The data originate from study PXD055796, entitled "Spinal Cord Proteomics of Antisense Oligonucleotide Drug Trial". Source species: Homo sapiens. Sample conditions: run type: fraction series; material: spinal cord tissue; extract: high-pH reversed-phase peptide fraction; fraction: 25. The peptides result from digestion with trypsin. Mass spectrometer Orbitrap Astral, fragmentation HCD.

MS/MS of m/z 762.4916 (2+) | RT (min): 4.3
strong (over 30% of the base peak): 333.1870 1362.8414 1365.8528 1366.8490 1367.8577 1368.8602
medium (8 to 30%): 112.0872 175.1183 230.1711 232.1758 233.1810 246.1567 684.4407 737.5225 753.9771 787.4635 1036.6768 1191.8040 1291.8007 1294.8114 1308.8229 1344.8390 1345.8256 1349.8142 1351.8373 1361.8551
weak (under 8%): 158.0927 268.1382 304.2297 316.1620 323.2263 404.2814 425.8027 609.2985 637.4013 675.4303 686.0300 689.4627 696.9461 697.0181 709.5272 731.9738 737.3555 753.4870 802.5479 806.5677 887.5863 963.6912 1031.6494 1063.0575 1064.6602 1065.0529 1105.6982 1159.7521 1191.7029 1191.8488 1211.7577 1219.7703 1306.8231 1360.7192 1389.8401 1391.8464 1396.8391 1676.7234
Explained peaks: {"immonium R-NH3": 112.0872, "y1-NH3": 158.0927, "y1": 175.1183, "y2": 246.1567, "y3-NH3": 316.1620, "y3": 333.1870, "b7++": 675.4303, "a1": 709.5272, "b1": 737.5225, "parent-H2O++": 753.4870, "parent-NH3++": 753.9771, "y7": 787.4635, "b3": 963.6912, "b5": 1191.8040}
Candidates, best first:
1. (+304.21)-K(+304.21)LILDSAR (0.95)
Mods: a TMTpro tag on the N-terminus and a TMTpro tag on K1 | Molecular formula: C56[13C]14H124N14[15N]4O18 | Theoretical neutral mass: 1522.9692 Da | Mass error: -0.4 ppm | Intensity explained: 27% | Cleavages seen: 5 of 7 | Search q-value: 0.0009 | Source protein: Transketolase (TKT, P29401) | Residues: 543-550 | Measured neutral mass: 1522.969 Da | Residues whose order the peaks leave open: L4-D5